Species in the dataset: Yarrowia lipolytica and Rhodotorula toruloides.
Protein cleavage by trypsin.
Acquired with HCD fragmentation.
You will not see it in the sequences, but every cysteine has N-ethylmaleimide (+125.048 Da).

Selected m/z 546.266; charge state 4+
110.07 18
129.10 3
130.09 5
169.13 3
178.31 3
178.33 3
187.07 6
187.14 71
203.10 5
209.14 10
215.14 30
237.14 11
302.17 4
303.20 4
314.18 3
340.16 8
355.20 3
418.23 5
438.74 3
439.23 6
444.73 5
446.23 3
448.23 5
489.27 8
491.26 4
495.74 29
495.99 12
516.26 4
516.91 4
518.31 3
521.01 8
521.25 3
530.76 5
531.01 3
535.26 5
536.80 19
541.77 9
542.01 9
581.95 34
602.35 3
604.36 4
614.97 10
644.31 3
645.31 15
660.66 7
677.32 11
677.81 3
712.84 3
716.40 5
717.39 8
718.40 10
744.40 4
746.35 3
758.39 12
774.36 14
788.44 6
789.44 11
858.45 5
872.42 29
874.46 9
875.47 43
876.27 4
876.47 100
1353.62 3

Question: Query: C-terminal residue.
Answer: Arginine [R].

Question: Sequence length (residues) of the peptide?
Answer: 18 residues in total.

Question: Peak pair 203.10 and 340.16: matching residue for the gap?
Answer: Observed difference: 137.06. Matching residue: histidine (H). Residue mass: 137.06.

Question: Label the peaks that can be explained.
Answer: 110.07 = imm(H) | 203.10 = b(2) | 340.16 = b(3) | 439.23 = b(4) | 448.23 = y(6)^2+ | 495.74 = y(16)^4+ | 495.99 = y(16)^4+ M+1 | 516.26 = y(3) | 521.01 = y(17)^4+ | 521.25 = y(17)^4+ M+1 | 541.77 = prec-H2O^4+ | 542.01 = prec-NH3^4+ | 581.95 = y(14)^3+ | 614.97 = y(15)^3+ | 644.31 = b(12)^2+ | 645.31 = y(4) | 660.66 = y(16)^3+ | 677.32 = y(10)^2+ | 712.84 = b(13)^2+ | 758.39 = y(5) | 774.36 = y(12)^2+ | 872.42 = y(14)^2+ | 1353.62 = y(10)

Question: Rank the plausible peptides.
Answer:
1. TTHVPVGHDQSQHLELCR 99%